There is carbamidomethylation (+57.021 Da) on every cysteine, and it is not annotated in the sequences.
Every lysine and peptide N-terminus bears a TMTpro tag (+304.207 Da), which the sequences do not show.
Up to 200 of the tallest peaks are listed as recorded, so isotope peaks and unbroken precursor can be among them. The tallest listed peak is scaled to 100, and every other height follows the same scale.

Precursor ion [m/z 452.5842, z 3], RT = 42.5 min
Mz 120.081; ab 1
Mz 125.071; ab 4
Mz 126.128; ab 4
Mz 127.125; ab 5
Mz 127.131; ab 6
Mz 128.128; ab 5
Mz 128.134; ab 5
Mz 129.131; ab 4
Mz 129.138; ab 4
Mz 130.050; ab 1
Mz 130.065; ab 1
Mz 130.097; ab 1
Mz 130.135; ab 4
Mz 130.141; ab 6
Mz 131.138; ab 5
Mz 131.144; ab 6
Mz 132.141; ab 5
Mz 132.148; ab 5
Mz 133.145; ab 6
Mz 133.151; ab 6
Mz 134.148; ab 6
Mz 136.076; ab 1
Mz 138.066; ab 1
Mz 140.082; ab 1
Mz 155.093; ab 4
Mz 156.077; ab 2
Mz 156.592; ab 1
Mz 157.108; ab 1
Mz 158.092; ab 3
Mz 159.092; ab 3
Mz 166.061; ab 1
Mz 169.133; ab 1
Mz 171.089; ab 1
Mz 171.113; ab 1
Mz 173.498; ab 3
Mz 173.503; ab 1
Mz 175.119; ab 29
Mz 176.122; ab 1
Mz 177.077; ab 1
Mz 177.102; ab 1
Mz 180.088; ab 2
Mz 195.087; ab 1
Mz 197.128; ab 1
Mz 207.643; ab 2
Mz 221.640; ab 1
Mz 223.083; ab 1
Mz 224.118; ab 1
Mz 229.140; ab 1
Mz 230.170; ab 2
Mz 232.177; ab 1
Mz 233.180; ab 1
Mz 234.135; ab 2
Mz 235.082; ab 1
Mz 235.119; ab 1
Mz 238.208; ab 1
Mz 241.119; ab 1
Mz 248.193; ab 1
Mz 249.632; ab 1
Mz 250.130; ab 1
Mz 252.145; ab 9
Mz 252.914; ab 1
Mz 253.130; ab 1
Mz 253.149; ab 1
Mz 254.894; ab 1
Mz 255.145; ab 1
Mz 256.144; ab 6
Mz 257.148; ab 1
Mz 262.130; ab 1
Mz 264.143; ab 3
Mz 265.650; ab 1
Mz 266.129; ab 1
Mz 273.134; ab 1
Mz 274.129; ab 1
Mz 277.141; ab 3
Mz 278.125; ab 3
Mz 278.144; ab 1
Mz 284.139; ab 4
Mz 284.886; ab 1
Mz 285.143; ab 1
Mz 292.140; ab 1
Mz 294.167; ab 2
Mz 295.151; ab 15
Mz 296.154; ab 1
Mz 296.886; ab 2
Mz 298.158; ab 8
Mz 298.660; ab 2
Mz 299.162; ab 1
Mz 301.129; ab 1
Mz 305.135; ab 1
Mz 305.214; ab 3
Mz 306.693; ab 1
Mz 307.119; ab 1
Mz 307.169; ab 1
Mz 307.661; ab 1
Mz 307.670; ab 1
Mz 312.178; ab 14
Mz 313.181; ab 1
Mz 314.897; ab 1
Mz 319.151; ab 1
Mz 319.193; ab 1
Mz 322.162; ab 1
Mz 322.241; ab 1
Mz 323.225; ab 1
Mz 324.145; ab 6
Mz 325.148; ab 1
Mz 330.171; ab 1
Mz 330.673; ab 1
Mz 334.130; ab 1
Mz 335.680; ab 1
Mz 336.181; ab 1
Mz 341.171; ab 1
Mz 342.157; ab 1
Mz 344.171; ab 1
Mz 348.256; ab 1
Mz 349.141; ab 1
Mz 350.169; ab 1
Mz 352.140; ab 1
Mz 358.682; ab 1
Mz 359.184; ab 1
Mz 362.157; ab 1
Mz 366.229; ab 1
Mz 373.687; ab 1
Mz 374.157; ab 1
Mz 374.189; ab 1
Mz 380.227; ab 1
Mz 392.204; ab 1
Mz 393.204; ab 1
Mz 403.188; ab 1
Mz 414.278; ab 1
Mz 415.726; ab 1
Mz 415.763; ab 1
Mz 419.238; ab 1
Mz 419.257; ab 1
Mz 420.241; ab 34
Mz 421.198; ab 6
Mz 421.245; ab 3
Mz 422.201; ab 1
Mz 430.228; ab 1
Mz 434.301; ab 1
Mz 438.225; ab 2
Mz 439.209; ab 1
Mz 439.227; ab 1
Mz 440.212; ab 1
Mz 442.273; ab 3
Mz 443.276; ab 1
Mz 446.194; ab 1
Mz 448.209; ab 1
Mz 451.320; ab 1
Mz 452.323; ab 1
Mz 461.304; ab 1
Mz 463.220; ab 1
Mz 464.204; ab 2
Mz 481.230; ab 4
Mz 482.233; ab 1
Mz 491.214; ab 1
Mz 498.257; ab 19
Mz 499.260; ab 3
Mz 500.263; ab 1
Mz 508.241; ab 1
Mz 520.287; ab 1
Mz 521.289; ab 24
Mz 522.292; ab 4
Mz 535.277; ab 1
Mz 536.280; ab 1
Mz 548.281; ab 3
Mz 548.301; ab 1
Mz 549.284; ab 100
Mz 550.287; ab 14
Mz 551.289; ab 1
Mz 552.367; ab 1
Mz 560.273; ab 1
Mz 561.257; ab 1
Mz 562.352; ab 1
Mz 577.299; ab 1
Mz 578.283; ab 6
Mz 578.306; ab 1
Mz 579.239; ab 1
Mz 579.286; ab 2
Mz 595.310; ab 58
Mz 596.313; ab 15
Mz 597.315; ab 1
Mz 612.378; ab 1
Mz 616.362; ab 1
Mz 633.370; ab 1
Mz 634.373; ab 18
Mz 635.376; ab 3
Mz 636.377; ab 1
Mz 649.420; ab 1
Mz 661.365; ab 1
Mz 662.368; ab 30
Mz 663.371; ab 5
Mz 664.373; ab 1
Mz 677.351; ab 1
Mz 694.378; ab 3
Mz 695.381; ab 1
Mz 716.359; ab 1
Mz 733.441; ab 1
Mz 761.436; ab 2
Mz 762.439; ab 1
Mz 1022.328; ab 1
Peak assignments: y1 +R = 175.119 | y2 +H = 312.178 | y2 2+ = 156.592 | y3 +W = 498.257 | y3 2+ = 249.632 | y4 +P = 595.310 | y4 2+ = 298.158 | y5 +V = 694.378 | b1 +D = 420.241 | b2 +E = 549.284 | b3 +I = 662.368 | b4 +V = 761.436 | y1-H2O = 157.108 | y1-NH3 = 158.092 | y2-H2O = 294.167 | y2-NH3 = 295.151 | y3-NH3 = 481.230 | y3-NH3 2+ = 241.119 | y4-H2O = 577.299 | y4-NH3 = 578.283 | y5-NH3 = 677.351 | a2 = 521.289 | a3 = 634.373 | a4 = 733.441 | internal-VP-CO = 169.133 | internal-VP = 197.128 | internal-PW-CO = 256.144 | internal-PW = 284.139 | internal-WH = 324.145 | internal-PWH = 421.198 | immonium W = 159.092 | tag ion = 305.214 | reporter ion = 126.128 | reporter ion = 127.125 | reporter ion = 127.131 | reporter ion = 128.128 | reporter ion = 128.134 | reporter ion = 129.131 | reporter ion = 129.138 | reporter ion = 130.135 | reporter ion = 130.141 | reporter ion = 131.138 | reporter ion = 131.144 | reporter ion = 132.141 | reporter ion = 132.148 | reporter ion = 133.145 | reporter ion = 133.151 | reporter ion = 134.148 | y1 isotope = 176.122 | internal-PW-CO isotope = 257.148 | internal-PW isotope = 285.143 | y2-NH3 isotope = 296.154 | y4 2+ isotope = 298.660 | y4 2+ 2nd isotope = 299.162 | y2 isotope = 313.181 | internal-WH isotope = 325.148 | b1 isotope = 421.245 | internal-PWH isotope = 422.201 | y3-NH3 isotope = 482.233 | y3 isotope = 499.260 | y3 2nd isotope = 500.263 | a2 isotope = 522.292 | b2 isotope = 550.287 | b2 2nd isotope = 551.289 | y4-H2O isotope = 578.306 | y4-NH3 isotope = 579.286 | y4 isotope = 596.313 | y4 2nd isotope = 597.315 | a3 isotope = 635.376 | a3 2nd isotope = 636.377 | b3 isotope = 663.371 | b3 2nd isotope = 664.373 | y5 isotope = 695.381 | b4 isotope = 762.439
Candidate: DEIVPWHR
Match confidence: almost certain
Lower-ranked matches: none close
Formula: C56[13C]7H95N15[15N]2O16 | Bond coverage: 7 of 7 | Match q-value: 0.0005 | Precursor neutral mass: 1354.731 Da

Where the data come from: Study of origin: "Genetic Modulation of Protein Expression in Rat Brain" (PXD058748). Derived from Rattus norvegicus. Sample details: material: whole brain. Proteins were cut into peptides with trypsin. The mass spectrometer used was Orbitrap Fusion, with HCD as the fragmentation method.